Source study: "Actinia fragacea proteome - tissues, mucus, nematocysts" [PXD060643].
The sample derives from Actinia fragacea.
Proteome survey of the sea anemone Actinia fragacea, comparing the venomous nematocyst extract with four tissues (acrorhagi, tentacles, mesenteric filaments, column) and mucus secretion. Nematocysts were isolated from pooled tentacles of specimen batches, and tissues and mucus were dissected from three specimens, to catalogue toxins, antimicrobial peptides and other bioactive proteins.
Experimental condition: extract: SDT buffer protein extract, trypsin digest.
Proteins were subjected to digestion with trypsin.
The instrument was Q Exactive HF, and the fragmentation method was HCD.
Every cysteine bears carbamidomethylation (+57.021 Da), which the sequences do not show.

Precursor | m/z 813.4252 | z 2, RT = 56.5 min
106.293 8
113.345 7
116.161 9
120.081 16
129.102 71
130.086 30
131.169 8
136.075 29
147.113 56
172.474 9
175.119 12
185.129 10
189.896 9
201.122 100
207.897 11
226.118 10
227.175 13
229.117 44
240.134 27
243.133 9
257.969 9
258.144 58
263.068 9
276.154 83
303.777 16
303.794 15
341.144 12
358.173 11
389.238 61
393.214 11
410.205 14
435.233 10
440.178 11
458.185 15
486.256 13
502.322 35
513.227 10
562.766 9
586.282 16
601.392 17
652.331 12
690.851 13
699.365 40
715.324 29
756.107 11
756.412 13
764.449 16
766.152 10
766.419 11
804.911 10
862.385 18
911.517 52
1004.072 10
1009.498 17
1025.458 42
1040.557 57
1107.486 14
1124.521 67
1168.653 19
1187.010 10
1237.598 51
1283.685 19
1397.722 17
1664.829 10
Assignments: [(147.11, "y1"), (276.15, "y2"), (389.24, "y3"), (502.32, "y4"), (601.39, "y5"), (764.45, "y6"), (911.52, "y7"), (1040.56, "y8"), (1168.65, "y9"), (1283.69, "y10"), (1397.72, "y11"), (699.37, "y11 2+"), (229.12, "b2"), (458.19, "b4"), (586.28, "b5"), (715.32, "b6"), (862.39, "b7"), (1025.46, "b8"), (513.23, "b8 2+"), (1124.52, "b9"), (562.77, "b9 2+"), (1237.60, "b10"), (129.10, "y1-H2O"), (130.09, "y1-NH3"), (258.14, "y2-H2O"), (690.85, "y11-NH3 2+"), (440.18, "b4-H2O"), (1107.49, "b9-NH3"), (201.12, "a2"), (804.91, "precursor-NH3 2+"), (227.18, "int. II"), (243.13, "int. IE"), (358.17, "int. NDK"), (410.21, "int. FYV"), (120.08, "Imm-F"), (136.08, "Imm-Y")]
What it could be:
- DINDKEFYVIIEK (near certain, 99%)
Calculated mass: 1624.8348 Da | Precursor mass error: +0.6 ppm | Explained intensity: 79% | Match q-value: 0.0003 | Neutral mass: 1624.836 Da | Order taken from the database: D1-I2